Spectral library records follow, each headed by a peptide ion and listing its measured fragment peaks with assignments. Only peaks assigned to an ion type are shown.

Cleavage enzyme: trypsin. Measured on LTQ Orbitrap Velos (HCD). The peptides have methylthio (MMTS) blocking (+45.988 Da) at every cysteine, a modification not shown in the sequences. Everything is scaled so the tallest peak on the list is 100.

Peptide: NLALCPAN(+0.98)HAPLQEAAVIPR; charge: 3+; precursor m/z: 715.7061
[
200.14 Th, 100 a2
228.13 Th, 89 b2
272.18 Th, 17 y2
299.17 Th, 77 b3
324.13 Th, 9 internal-AN(+0.98)H
385.25 Th, 11 y3
412.25 Th, 12 b4
421.18 Th, 18 internal-PAN(+0.98)H
492.22 Th, 22 internal-PAN(+0.98)HA
555.36 Th, 10 y5
626.40 Th, 10 y6
651.37 Th, 11 y12++
708.88 Th, 18 y13++
755.43 Th, 10 y7
784.42 Th, 15 y15-NH3++
792.93 Th, 57 y15++
793.43 Th, 65 y15++ iso1
858.92 Th, 10 y16-NH3++
867.42 Th, 43 y16++
959.49 Th, 31 y18++
1093.63 Th, 99 y10
1164.67 Th, 49 y11
]
Confidence: very high, 98%

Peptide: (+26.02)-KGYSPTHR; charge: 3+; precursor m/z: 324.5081
[
110.07 Th, 32 immonium H
112.09 Th, 4 immonium R-NH3
127.12 Th, 25 a1
136.08 Th, 26 immonium Y
155.12 Th, 8 b1
156.59 Th, 12 y2++
175.12 Th, 58 y1
193.10 Th, 11 internal-GY-CO
195.11 Th, 11 b2-NH3
212.14 Th, 11 b2
221.09 Th, 4 internal-GY
255.64 Th, 25 y4++
294.17 Th, 7 y2-H2O
295.15 Th, 12 y2-NH3
312.18 Th, 100 y2
318.50 Th, 5 parent-H2O+++
318.83 Th, 19 parent-NH3+++
347.21 Th, 12 a3
357.19 Th, 9 b3-H2O
358.18 Th, 32 b3-NH3
375.20 Th, 32 b3
395.22 Th, 11 y3-H2O
396.20 Th, 4 y3-NH3
413.23 Th, 98 y3
434.24 Th, 10 a4
444.22 Th, 21 b4-H2O
445.21 Th, 82 b4-NH3
462.24 Th, 41 b4
492.27 Th, 9 y4-H2O
510.28 Th, 54 y4
597.31 Th, 14 y5
]
Confidence: high, 90%